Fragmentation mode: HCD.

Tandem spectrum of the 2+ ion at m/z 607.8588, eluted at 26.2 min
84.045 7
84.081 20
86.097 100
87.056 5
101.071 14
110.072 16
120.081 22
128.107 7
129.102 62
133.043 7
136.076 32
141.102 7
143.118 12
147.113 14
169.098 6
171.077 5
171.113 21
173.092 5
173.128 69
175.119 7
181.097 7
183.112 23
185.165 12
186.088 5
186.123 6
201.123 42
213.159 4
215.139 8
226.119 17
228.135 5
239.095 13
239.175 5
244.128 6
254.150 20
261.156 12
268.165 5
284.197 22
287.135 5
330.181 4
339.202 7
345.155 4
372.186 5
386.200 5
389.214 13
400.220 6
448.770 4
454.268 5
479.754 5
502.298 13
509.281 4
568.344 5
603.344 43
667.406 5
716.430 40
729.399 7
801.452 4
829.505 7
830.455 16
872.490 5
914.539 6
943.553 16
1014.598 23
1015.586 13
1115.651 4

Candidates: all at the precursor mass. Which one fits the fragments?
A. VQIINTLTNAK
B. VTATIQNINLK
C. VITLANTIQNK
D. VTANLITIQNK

VTANLITIQNK, labeled D.

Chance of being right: 0.99
Peak assignments:
mz,ion
84.045,imm(Q-NH3)
84.081,imm(K-NH3)
86.097,imm(L/I)
87.056,imm(N)
101.071,imm(Q)
129.102,y1-H2O
147.113,y1
173.092,internal TA
173.128,a2
183.112,b2-H2O
186.088,internal AN
201.123,b2
215.139,internal IT
228.135,internal NL
244.128,y2-NH3
254.150,b3-H2O
261.156,y2
287.135,internal TAN
372.186,y3-NH3
386.200,b4
389.214,y3
400.220,internal TANL
502.298,y4
603.344,y5
716.430,y6
829.505,y7
943.553,y8
1014.598,y9
1115.651,y10